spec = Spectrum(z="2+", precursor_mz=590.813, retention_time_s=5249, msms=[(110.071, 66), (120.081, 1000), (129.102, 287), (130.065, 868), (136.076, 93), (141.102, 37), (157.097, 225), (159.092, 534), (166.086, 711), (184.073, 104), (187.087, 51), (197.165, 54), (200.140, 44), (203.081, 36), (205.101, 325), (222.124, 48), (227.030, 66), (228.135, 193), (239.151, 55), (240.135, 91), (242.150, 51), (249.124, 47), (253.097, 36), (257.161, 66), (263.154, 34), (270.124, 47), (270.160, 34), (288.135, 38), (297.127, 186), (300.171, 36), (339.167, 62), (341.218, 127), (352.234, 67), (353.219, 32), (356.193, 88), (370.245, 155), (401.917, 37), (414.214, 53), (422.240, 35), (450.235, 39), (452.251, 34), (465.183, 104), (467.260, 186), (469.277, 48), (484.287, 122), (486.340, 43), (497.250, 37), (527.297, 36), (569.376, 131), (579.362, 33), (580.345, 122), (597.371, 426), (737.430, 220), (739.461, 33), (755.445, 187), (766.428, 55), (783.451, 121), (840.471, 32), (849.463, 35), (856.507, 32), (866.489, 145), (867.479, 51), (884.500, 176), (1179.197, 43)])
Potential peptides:
* KQINLWTMF: 0.99
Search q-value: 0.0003; From protein: AT-rich interactive domain-containing protein 5B (ARID5B, Q14865); Position in protein: 348-356; Organism: Homo sapiens; Observed mass: 1179.611 Da; Order taken from the database: K1-Q2
Annotation: 120.081 imm F, 159.092 imm W, 166.086 y1, 200.140 IN-CO internal, 228.135 IN internal, 239.151 b2-H2O, 240.135 b2-NH3, 242.150 QI internal, 257.161 b2, 270.124 WT-H2O internal, 288.135 WT internal, 297.127 y2, 300.171 LW internal, 341.218 INL internal, 352.234 b3-H2O, 353.219 b3-NH3, 356.193 QIN internal, 370.245 b3, 414.214 NLW internal, 467.260 b4-NH3, 469.277 QINL internal, 484.287 b4, 527.297 INLW internal, 569.376 a5, 579.362 b5-H2O, 580.345 b5-NH3, 597.371 b5, 766.428 b6-NH3, 783.451 b6, 856.507 a7, 866.489 b7-H2O, 867.479 b7-NH3, 884.500 b7

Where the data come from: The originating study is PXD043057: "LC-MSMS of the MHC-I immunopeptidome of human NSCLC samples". The sample was sourced from Homo sapiens. Conditions of this sample: material: lung tumor tissue; clinical group: non-small cell lung carcinoma; extract: MHC class I immunoprecipitation (W6/32), eluted peptides. The peptides went into the measurement without being digested by a protease. The measurements were made on orbitrap.